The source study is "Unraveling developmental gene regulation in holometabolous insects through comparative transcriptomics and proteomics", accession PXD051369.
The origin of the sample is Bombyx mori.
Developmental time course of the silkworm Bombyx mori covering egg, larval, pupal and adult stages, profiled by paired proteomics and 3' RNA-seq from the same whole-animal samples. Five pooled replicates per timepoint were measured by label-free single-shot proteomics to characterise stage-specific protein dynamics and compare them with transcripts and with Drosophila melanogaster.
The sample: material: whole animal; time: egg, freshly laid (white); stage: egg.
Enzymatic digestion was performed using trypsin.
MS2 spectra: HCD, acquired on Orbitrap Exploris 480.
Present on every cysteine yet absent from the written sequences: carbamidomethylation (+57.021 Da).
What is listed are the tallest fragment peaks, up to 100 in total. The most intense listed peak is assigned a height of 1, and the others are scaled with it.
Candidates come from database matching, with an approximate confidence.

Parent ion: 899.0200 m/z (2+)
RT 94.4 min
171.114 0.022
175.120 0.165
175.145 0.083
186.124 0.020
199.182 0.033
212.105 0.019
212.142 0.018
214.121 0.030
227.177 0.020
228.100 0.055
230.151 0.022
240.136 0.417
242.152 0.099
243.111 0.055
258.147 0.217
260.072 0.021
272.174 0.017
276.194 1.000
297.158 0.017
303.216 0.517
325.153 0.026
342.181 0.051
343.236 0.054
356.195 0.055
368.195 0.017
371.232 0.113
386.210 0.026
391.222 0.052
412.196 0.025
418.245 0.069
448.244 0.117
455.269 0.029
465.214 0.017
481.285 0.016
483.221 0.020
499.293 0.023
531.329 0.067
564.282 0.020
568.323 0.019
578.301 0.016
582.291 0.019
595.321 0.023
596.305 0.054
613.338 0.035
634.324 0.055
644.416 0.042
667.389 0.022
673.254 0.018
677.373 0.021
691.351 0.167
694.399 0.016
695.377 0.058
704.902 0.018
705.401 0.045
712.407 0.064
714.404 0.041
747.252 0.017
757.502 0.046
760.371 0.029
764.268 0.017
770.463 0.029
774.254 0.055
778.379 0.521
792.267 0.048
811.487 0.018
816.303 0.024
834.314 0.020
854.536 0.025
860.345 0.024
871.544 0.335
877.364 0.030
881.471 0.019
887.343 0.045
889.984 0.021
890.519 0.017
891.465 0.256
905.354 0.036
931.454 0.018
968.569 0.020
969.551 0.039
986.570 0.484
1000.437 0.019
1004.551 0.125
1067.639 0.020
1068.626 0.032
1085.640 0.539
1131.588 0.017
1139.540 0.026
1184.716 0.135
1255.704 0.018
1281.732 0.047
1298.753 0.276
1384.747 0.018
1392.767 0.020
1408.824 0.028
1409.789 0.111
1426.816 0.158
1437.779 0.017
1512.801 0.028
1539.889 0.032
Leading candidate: GSIIQNVVN(+0.98)NLIIDKR
Estimated probability: 98%
Modified residues: deamidation on N9 | Chemical formula: C78H137N23O25 | Calculated mass: 1796.0156 Da | Bond coverage: 13 of 15 | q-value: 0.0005 | Observed mass: 1796.025 Da
Ion assignments: y1 175.120, NV-CO internal 186.124, II-CO internal 199.182, NV internal 214.121, II internal 227.177, a3 230.151, b3-H2O 240.136, IQ internal 242.152, QN internal 243.111, b3 258.147, y2 303.216, QNV internal 342.181, a4 343.236, IQN internal 356.195, b4 371.232, y3 418.245, b5-H2O 481.285, b5 499.293, y4 531.329, b6-H2O 595.321, b6-NH3 596.305, b6 613.338, y5 644.416, b7-H2O 694.399, b7-NH3 695.377, y12-H2O++ 704.902, y12-NH3++ 705.401, b7 712.407, y6 757.502, y7 871.544, y8-H2O 968.569, y8-NH3 969.551, y8 986.570, y9-H2O 1067.639, y9 1085.640, y10 1184.716, y11-NH3 1281.732, y11 1298.753, y12-NH3 1409.789, y12 1426.816, y13 1539.889